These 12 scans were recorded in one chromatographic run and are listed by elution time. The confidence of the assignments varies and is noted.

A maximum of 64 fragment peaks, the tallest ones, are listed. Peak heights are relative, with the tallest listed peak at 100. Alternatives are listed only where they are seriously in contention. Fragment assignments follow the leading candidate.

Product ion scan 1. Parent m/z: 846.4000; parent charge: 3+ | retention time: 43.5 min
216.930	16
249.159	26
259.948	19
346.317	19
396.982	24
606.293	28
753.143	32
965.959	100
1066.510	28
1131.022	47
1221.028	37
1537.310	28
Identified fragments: no assignments
Candidate: not identified

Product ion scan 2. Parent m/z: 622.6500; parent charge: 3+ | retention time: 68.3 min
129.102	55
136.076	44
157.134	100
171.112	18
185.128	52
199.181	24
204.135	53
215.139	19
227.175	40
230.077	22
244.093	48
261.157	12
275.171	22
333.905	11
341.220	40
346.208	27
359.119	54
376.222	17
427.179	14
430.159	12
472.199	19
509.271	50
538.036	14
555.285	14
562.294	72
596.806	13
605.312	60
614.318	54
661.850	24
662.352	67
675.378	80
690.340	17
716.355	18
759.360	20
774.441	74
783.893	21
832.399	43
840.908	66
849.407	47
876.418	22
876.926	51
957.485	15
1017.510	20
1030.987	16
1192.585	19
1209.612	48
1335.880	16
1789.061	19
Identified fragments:
y2: 204.135
y3: 275.171
y4: 346.208
y5: 509.271
y11: 1209.612
y11++: 605.312
y12++: 661.850
y15++: 840.908
y16++: 876.418
b2: 185.128
y1-H2O: 129.102
y11-NH3: 1192.585
y15-NH3++: 832.399
a2: 157.134
internal DNE: 359.119
internal ADNE: 430.159
Imm-Y: 136.076
y12++ M+1: 662.352
y16++ M+1: 876.926
Candidate: LADNELTNEDKLYAAGK picked at isotope +1
Confidence in the match: 98%
Runners-up: -
Elemental formula: C80H129N21O30
Taxon: Caenorhabditis elegans

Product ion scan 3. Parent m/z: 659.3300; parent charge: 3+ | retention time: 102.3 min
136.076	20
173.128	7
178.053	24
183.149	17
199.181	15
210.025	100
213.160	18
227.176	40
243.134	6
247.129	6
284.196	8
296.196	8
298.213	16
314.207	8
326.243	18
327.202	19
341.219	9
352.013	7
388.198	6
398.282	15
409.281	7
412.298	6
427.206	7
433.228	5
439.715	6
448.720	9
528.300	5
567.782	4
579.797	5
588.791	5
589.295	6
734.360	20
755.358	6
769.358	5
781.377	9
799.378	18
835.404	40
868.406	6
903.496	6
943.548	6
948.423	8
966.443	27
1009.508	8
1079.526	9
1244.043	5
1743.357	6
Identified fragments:
y6: 734.360
y7: 835.404
y8: 966.443
y9: 1079.526
y10++: 588.791
b3: 388.198
b6: 799.378
b7++: 448.720
b8: 1009.508
y8-H2O: 948.423
y10-H2O++: 579.797
b6-H2O: 781.377
b7-H2O++: 439.715
Imm-Y: 136.076
y10++ M+1: 589.295
Candidate: C(+57.02)KVYFTPLMTSEELEK picked at isotope +1
Confidence in the match: 90%
Runners-up: -
Elemental formula: C88H139N19O28S2

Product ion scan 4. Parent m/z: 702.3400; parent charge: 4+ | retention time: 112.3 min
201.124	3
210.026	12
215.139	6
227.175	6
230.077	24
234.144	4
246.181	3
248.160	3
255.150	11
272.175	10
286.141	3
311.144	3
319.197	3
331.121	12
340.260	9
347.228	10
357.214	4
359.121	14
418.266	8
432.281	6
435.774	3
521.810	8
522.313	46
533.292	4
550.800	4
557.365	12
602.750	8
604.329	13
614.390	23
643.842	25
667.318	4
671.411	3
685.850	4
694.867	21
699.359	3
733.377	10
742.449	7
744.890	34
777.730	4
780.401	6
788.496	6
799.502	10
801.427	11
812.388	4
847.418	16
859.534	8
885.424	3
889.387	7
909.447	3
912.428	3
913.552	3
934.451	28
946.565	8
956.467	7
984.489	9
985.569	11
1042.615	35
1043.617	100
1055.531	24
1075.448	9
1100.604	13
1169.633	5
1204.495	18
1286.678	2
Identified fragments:
y2: 246.181
y3: 347.228
y4: 418.266
y6: 614.390
y8: 799.502
y9++: 435.774
y10: 985.569
y11: 1100.604
y11++: 550.800
y12: 1286.678
y12++: 643.842
y14++: 744.890
y15++: 801.427
b9: 1075.448
b10: 1204.495
b10++: 602.750
y4-NH3++: 201.124
y13-NH3++: 685.850
internal LKD: 357.214
internal DDAG: 359.121
Candidate: ADEC(+57.02)GLKDWEITTWDDAGKPVATVK picked at isotope +1
Confidence in the match: 99%
Runners-up: -
Elemental formula: C123H189N31O42S
Taxon: Caenorhabditis elegans

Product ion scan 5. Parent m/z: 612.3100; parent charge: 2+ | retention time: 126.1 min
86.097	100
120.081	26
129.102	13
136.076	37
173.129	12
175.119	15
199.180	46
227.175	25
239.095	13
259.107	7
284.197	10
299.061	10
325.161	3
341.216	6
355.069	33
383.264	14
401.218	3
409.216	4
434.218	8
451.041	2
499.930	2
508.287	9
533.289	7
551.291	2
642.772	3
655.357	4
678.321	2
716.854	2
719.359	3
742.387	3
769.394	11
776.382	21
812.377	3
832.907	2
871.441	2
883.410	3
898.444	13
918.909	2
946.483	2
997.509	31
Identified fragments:
y1: 175.119
y3: 434.218
y4: 533.289
y5: 719.359
y6: 776.382
y8: 946.483
b2-H2O: 259.107
Imm-L/I: 86.097
Imm-F: 120.081
Candidate: EFGIGWVVC(+57.02)R picked at isotope +1
Confidence in the match: 99%
Runners-up: -
Elemental formula: C56H83N15O14S
Taxon: Caenorhabditis elegans

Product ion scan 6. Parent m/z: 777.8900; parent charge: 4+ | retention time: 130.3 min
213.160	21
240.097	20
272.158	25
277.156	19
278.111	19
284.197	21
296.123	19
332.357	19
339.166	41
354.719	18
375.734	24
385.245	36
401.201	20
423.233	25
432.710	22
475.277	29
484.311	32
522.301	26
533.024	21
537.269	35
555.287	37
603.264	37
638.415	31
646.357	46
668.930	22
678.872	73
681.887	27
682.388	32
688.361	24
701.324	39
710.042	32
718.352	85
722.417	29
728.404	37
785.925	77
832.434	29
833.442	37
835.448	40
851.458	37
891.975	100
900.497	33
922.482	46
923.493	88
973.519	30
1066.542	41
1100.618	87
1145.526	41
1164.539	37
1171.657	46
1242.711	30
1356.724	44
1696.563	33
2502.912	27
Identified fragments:
y5: 638.415
y7: 900.497
y9: 1100.618
y10: 1171.657
y11: 1242.711
y12: 1356.724
y12++: 678.872
y13++: 728.404
y14++: 785.925
y15++: 835.448
b5: 555.287
b6: 718.352
b2-NH3: 240.097
b3-NH3: 339.166
b5-H2O: 537.269
b6-NH3: 701.324
b10-NH3: 1145.526
internal ASL: 272.158
internal YL: 277.156
internal YN: 278.111
Candidate: QQVAQYLSDEYNVN(+0.98)VNAASLFDVHVKR
Confidence in the match: 70%
Runners-up: QQVAQYLSDEYNVNVNAASLFDVHVKR picked at isotope +1 (20%)
Either deamidation, or the instrument picked a heavier isotope.
Taxon: Caenorhabditis elegans

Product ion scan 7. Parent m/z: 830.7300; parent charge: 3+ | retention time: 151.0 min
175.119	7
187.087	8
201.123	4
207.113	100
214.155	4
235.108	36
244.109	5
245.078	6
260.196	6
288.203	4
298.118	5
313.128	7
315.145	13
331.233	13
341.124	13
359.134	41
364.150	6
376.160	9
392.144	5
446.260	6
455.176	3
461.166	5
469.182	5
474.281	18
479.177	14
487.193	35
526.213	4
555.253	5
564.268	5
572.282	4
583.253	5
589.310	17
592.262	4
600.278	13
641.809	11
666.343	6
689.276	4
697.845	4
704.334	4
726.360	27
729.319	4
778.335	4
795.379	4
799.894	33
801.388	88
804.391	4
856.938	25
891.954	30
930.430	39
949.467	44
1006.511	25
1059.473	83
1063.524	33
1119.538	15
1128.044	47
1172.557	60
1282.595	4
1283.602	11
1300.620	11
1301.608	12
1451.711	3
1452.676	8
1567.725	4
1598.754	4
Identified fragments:
y2: 260.196
y3: 331.233
y4: 446.260
y6: 666.343
y12++: 697.845
y13: 1451.711
y13++: 726.360
y14++: 799.894
y16++: 891.954
y17++: 949.467
y19++: 1063.524
y20++: 1128.044
y21+++: 801.388
b2: 235.108
b3: 364.150
b4: 479.177
b5: 592.262
y20-NH3++: 1119.538
b4-H2O: 461.166
b6-H2O: 689.276
a2: 207.113
a5: 564.268
internal ED: 245.078
internal FED: 392.144
Candidate: SFEDLDALFGTDRVQEGYDALK picked at isotope +1
Confidence in the match: 99%
Runners-up: -
Elemental formula: C110H165N27O39
Taxon: Caenorhabditis elegans

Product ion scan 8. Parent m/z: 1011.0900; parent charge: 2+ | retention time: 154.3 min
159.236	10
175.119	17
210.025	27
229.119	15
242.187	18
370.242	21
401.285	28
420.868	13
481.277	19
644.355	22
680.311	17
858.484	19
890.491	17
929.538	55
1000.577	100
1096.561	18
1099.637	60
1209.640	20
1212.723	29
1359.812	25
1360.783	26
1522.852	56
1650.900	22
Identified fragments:
y1: 175.119
y3: 401.285
y8: 929.538
y9: 1000.577
y10: 1099.637
y11: 1212.723
y12: 1359.812
y13: 1522.852
y14: 1650.900
b2: 242.187
b3: 370.242
b4-NH3: 481.277
b15-NH3++: 858.484
Candidate: LKQQYFLVAATLQDIIR picked at isotope +1
Confidence in the match: 99%
Runners-up: -
Elemental formula: C94H154N24O25
Taxon: Caenorhabditis elegans

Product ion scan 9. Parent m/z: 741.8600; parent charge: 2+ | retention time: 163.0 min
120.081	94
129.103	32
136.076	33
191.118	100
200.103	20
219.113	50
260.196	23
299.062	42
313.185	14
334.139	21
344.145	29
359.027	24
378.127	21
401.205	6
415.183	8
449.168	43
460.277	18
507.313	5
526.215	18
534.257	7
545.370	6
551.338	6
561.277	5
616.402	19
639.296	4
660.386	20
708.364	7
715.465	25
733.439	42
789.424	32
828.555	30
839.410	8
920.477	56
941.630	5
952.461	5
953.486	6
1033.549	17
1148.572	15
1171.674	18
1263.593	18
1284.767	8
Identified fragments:
y2: 260.196
y4: 460.277
y6: 660.386
y7: 789.424
y8: 920.477
y9: 1033.549
y10: 1148.572
y11: 1263.593
b2: 219.113
b3: 334.139
b4: 449.168
y1-H2O: 129.103
a2: 191.118
internal DDI: 344.145
internal FDD: 378.127
Imm-F: 120.081
Candidate: AFDDIMESIAELK picked at isotope +1
Confidence in the match: 99%
Runners-up: -
Elemental formula: C65H104N14O23S
Taxon: Caenorhabditis elegans

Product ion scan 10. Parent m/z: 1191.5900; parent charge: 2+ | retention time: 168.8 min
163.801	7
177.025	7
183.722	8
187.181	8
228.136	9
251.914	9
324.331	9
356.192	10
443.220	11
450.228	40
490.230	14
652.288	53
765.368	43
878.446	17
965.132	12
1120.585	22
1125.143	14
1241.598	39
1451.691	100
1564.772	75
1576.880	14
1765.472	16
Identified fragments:
y4: 450.228
y6: 652.288
y7: 765.368
y8: 878.446
y10: 1120.585
y13: 1451.691
y14: 1564.772
b4: 490.230
internal LN: 228.136
Candidate: FLNDLDVISEDELIISDSSTR picked at isotope +1
Confidence in the match: 90%
Runners-up: -
Elemental formula: C102H165N25O40
Taxon: Caenorhabditis elegans

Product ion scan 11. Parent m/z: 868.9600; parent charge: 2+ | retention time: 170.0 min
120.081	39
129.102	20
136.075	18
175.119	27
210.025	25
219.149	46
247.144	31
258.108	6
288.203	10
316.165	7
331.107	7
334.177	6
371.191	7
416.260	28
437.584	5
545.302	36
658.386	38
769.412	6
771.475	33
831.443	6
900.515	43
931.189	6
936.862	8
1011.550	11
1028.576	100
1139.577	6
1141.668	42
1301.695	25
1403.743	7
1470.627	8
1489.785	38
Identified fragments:
y1: 175.119
y2: 288.203
y3: 416.260
y4: 545.302
y5: 658.386
y6: 771.475
y7: 900.515
y8: 1028.576
y9: 1141.668
y10: 1301.695
y12: 1489.785
b2: 247.144
b3: 334.177
y8-NH3: 1011.550
b3-H2O: 316.165
a2: 219.149
internal QE: 258.108
internal IQE: 371.191
Imm-F: 120.081
Candidate: VFSTC(+57.02)IQELLEQIR picked at isotope +1
Confidence in the match: 99%
Runners-up: -
Elemental formula: C76H126N20O24S
Taxon: Caenorhabditis elegans

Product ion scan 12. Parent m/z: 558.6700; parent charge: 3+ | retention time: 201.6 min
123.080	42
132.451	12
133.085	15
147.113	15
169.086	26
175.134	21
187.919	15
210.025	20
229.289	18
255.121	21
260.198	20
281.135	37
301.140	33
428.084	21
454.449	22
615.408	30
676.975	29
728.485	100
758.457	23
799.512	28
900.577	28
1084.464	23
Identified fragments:
y1: 147.113
y2: 260.198
y5: 615.408
y6: 728.485
y8: 900.577
Candidate: QFVVEGLTALEILLK picked at isotope +1
Confidence in the match: 90%
Runners-up: -
Elemental formula: C79H133N17O22
Taxon: Caenorhabditis elegans

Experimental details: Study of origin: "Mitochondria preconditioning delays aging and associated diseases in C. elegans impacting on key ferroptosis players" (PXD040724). Species of origin: Caenorhabditis elegans. Sample details: material: whole worms; extract: tryptic digest of worm lysate. Enzyme used for proteolysis: trypsin. Data were collected on Q Exactive.